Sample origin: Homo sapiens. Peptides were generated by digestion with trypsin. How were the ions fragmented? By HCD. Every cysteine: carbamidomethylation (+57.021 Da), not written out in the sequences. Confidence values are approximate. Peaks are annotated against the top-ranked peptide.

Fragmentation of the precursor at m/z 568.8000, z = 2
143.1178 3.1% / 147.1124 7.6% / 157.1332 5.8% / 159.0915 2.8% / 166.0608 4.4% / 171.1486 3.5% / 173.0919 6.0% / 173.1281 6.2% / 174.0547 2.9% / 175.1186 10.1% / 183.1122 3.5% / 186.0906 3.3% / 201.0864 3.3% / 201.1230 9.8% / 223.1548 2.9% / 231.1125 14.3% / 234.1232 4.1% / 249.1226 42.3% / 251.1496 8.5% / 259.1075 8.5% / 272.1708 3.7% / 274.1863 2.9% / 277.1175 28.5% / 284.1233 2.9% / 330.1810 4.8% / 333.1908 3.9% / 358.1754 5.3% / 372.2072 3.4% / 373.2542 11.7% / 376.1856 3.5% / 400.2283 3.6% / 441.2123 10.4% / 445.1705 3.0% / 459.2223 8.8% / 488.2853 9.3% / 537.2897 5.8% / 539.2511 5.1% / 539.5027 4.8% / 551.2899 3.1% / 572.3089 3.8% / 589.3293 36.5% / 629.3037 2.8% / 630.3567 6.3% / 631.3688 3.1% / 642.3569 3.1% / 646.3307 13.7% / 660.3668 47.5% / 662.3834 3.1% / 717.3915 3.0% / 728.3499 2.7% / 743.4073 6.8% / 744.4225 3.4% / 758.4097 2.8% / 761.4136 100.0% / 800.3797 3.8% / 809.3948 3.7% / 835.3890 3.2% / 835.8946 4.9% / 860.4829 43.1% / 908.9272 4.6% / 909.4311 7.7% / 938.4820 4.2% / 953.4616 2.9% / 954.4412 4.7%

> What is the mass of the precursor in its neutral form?
Take the m/z, subtract 1.00728, multiply what remains by 2, and you get 1135.585 Da.

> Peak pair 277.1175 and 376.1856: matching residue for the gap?
The difference is 99.0681, which corresponds to valine (V), residue mass 99.0684.

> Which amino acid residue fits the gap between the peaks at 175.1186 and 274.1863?
The gap is 99.0677, which matches valine (V), residue mass 99.0684.

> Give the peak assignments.
m/z 175.1186: y1+ +R
m/z 274.1863: y2+ +V
m/z 373.2542: y3+ +V
m/z 488.2853: y4+ +D
m/z 589.3293: y5+ +T
m/z 660.3668: y6+ +A
m/z 761.4136: y7+ +T
m/z 860.4829: y8+ +V
m/z 277.1175: b2+ +Q(deam)F
m/z 376.1856: b3+ +V
m/z 642.3569: y6-H2O+
m/z 743.4073: y7-H2O+
m/z 372.2072: y7-H2O++
m/z 259.1075: b2-H2O+
m/z 358.1754: b3-H2O+
m/z 459.2223: b4-H2O+
m/z 249.1226: a2+
m/z 173.0919: int. TA
m/z 173.1281: int. VT-CO
m/z 183.1122: int. VT-H2O
m/z 201.1230: int. VT

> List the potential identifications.
Q(deam)FVTATDVVR (99%)

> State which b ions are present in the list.
b2 and b3.